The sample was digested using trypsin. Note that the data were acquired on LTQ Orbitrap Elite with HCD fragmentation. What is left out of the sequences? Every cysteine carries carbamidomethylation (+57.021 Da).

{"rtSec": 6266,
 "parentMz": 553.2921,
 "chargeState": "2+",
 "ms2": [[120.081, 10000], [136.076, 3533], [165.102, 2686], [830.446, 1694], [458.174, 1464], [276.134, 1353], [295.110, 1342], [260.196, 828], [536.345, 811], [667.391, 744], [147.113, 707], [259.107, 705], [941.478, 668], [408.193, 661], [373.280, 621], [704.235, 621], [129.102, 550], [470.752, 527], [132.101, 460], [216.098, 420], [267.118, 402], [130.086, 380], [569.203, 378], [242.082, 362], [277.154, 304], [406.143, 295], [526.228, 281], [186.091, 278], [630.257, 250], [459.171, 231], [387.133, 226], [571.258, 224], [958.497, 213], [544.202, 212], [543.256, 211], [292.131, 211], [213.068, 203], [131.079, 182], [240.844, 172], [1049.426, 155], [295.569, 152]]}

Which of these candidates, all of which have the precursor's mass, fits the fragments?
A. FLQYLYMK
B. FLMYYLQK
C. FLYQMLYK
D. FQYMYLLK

Final answer: D, FQYMYLLK.

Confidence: 99%
Ions assigned:
147.113	y1 +K
260.196	y2 +L
373.280	y3 +L
536.345	y4 +Y
667.391	y5 +M
830.446	y6 +Y
958.497	y7 +Q
276.134	b2 +FQ
129.102	y1-H2O
130.086	y1-NH3
941.478	y7-NH3
259.107	b2-NH3
267.118	int. YM-CO
277.154	int. YL
292.131	int. QY
295.110	int. YM
408.193	int. MYL
458.174	int. YMY
571.258	int. YMYL
120.081	imm F
136.076	imm Y